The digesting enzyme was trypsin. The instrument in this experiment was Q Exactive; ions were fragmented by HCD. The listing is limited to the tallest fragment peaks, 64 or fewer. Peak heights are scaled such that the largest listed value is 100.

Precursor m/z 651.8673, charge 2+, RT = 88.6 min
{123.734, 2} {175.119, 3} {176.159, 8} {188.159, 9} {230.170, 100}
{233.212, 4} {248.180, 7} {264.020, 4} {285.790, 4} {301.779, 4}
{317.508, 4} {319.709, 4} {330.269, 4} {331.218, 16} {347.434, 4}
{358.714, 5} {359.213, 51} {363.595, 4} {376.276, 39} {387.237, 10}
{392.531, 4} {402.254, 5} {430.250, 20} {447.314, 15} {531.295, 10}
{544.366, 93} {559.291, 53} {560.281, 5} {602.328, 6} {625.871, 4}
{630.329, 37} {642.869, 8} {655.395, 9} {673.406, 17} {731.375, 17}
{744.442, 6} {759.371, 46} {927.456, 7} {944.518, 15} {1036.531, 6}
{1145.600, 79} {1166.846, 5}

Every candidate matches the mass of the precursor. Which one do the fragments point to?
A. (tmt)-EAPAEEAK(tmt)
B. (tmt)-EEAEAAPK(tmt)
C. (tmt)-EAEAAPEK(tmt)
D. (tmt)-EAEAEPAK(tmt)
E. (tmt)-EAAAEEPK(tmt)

The answer is D.

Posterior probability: 0.99
Labelled peaks:
m/z 230.170: whole tag
m/z 331.218: a1
m/z 359.213: b1
m/z 376.276: y1
m/z 402.254: a2
m/z 430.250: b2
m/z 447.314: y2
m/z 531.295: a3
m/z 544.366: y3
m/z 559.291: b3
m/z 630.329: b4
m/z 642.869: parent-H2O++
m/z 655.395: y4-H2O
m/z 673.406: y4
m/z 731.375: a5
m/z 744.442: y5
m/z 759.371: b5
m/z 927.456: b7
m/z 944.518: y7